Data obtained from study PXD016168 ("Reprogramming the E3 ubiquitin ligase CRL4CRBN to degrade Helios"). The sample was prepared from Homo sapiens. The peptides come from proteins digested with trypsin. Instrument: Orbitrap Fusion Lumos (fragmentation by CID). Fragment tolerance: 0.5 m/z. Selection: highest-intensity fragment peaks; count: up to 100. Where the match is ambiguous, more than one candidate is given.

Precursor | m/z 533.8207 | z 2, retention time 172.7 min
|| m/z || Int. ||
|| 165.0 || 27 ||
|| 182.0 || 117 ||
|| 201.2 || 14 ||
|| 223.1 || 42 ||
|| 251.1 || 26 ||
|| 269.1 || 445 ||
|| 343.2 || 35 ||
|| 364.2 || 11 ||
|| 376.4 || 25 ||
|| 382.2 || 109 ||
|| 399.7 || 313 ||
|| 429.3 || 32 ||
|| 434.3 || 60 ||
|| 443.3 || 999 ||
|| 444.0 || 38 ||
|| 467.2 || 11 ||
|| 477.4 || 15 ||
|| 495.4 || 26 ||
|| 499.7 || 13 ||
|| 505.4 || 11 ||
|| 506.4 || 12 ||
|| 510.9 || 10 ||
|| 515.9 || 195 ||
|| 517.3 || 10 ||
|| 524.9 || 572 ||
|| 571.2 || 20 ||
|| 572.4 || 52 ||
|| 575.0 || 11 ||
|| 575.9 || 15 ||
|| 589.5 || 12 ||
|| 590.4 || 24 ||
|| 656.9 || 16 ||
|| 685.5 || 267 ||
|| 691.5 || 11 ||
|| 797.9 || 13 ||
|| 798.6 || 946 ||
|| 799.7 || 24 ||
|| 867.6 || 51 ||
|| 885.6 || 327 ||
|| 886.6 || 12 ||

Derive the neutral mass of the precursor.
Take the m/z, subtract 1.00728, multiply what remains by 2, and you get 1065.627 Da.

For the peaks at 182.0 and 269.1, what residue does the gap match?
The observed gap, 87.1, agrees with the residue mass of serine (S), 87.0.

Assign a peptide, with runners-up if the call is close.
[+229.1629]-LTQILSY
Estimated probability: 99%

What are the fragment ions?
{"182.0": "y1+", "269.1": "y2+", "382.2": "y3+", "495.4": "y4+", "343.2": "b1+", "572.4": "b3+", "685.5": "b4+", "798.6": "b5+", "885.6": "b6+", "251.1": "y2-H2O+", "867.6": "b6-H2O+", "524.9": "p-H2O++", "799.7": "b5+ 13C", "886.6": "b6+ 13C"}

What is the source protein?
Protein Red (IK, Q13123), residues 282 to 288.

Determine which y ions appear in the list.
y1, y2, y3 and y4.